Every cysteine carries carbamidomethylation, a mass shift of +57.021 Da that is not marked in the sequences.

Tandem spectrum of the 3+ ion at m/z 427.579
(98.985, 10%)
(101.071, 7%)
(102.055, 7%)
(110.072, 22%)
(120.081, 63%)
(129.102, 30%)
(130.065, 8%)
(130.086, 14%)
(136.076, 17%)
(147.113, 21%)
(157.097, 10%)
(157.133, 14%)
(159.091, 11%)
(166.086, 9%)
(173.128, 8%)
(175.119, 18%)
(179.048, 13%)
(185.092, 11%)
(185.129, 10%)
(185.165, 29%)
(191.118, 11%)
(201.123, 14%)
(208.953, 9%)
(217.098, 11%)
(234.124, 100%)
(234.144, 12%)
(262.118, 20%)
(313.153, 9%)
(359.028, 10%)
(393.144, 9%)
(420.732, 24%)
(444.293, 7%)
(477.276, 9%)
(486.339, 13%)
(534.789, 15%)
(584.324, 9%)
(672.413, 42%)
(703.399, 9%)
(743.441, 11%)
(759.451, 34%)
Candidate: LVDLHELNISK
Conf.: 99%
Other contenders: none close
PTMs: none | Molecular formula: C57H97N15O18 | Bond coverage: 7 of 10 | Specificity: one end was not made by the enzyme
Peak annotations: Imm-E at 102.055; Imm-H at 110.072; y1-18 at 129.102; y1-17 at 130.086; y1 at 147.113; a2 at 185.165; y2 at 234.144; y7(2+) at 420.732; y8(2+) at 477.276; y9(2+) at 534.789; y10(2+) at 584.324; y6 at 703.399

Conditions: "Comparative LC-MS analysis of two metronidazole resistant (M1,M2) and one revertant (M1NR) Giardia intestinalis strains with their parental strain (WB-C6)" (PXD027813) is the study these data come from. The sample was taken from Giardia lamblia ATCC 50803. Sample details: material: trophozoite cells; medium: TYI-S-33; strain: WB-C6; genotype: parental, metronidazole sensitive. Proteins were proteolysed with trypsin. Acquisition details: instrument Q Exactive Plus, fragmentation HCD.